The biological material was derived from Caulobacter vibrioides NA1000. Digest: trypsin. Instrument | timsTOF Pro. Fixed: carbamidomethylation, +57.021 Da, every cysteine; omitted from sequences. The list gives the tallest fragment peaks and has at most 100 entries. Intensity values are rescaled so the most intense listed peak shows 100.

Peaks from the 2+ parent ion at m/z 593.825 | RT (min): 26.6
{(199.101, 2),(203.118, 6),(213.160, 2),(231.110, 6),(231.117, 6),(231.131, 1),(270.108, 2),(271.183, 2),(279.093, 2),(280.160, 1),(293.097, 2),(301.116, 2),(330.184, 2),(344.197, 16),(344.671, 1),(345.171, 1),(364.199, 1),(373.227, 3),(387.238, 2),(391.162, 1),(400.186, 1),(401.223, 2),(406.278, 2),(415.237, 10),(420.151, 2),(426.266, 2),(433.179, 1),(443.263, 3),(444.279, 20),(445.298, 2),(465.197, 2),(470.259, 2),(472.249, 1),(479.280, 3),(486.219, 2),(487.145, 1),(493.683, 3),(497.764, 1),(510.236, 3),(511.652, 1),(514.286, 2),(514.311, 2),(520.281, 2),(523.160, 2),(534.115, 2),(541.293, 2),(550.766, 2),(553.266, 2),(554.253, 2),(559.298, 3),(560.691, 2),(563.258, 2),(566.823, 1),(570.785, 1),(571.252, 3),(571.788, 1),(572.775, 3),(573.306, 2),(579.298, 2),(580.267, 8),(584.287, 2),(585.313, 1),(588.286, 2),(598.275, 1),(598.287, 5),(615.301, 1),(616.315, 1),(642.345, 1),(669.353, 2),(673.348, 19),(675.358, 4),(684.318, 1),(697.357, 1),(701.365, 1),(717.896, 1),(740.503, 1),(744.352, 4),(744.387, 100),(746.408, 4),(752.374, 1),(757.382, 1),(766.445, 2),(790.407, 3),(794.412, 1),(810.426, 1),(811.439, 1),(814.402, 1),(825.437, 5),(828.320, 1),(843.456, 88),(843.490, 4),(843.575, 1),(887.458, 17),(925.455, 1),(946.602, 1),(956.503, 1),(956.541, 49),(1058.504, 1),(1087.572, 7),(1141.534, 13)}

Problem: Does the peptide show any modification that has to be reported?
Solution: Negative.

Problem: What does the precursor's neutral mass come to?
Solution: With 1.00728 as the proton mass, (m/z − 1.00728) × 2 = 1185.635 Da.

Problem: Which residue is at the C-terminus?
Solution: That is lysine (K).

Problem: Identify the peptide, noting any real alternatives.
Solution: VMIVANDPTVK (prob. 99%)

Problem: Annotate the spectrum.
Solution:
203.12  a2
213.16  int IV
231.12  b2
280.16  y5(2+)
301.12  int AND
344.20  b3
415.24  int MIVA
426.27  y4-H2O
443.26  b4
444.28  y4
470.26  y9-NH3(2+)
514.31  b5
541.29  y5-H2O
559.30  y5
585.31  prec-NH3(2+)
673.35  y6
744.39  y7
825.44  y8-H2O
843.46  y8
956.54  y9
1087.57  y10

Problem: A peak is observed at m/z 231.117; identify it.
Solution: The ion at m/z 231.117 is b2, corresponding to the first 2 residues (VM), charge 1+.

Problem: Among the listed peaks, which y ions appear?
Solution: y4, y5, y6, y7, y8, y9 and y10.

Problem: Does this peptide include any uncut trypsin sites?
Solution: It has none.